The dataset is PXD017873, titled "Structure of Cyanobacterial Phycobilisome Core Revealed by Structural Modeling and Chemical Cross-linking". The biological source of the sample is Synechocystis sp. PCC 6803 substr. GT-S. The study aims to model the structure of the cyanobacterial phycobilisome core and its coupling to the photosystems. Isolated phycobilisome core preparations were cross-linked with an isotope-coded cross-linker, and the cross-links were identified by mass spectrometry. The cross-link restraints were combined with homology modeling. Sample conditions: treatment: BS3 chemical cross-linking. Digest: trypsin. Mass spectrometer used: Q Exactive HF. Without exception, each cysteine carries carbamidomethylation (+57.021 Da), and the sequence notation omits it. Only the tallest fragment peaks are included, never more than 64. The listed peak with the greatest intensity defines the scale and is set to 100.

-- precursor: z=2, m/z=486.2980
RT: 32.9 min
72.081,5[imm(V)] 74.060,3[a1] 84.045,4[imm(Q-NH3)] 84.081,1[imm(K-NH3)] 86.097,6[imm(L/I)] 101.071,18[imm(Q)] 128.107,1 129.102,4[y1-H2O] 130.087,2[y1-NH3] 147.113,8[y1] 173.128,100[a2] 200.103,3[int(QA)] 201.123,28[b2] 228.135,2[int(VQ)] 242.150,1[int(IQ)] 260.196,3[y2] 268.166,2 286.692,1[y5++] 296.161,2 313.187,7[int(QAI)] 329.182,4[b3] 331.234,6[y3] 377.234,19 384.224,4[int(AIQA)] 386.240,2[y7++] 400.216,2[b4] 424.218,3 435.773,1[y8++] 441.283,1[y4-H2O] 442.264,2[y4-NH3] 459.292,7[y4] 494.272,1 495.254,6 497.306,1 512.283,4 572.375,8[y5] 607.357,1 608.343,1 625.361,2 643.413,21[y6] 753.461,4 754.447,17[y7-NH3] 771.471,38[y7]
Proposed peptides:
  TVQAIQAIK (very strong)
PTMs: none
Theoretical neutral mass: 970.5811 Da
Precursor error: +0.3 ppm
Matched intensity: 86%
Backbone bonds with an ion: 8 of 8
Protein's organism: Synechocystis sp.
Precursor neutral mass: 970.581 Da
Specificity: one end was not made by the enzyme
Order not fixed by the main ion series: none